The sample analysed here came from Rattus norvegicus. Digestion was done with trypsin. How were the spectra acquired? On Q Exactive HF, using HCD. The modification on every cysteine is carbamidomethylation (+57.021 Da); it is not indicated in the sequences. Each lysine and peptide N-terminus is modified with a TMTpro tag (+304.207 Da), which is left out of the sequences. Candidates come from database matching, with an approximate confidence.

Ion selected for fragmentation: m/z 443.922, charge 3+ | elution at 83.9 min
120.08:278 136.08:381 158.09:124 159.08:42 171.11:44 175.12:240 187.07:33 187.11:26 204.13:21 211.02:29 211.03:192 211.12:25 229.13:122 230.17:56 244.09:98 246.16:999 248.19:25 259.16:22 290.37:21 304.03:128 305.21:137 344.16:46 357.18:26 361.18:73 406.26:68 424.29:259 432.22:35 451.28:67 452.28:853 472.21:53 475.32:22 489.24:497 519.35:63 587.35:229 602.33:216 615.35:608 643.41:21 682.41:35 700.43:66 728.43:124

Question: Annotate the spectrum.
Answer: 246.16: y2, 452.28: b1, 615.35: b2, 489.24: y5, 136.08: imm(Y), 120.08: imm(F), 424.29: a1, 175.12: y1, 587.35: a2, 602.33: y6, 305.21: intact tag, 728.43: b3, 158.09: y1-NH3, 229.13: y2-NH3, 244.09: internal GAD, 361.18: y3, 700.43: a3, 472.21: y5-NH3, 344.16: y3-NH3, 171.11: internal LG, 159.08: internal AD-CO, 432.22: y4, 187.07: internal AD, 357.18: internal LGAD

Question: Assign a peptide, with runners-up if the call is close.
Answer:
1. FYLLGADAR - 99%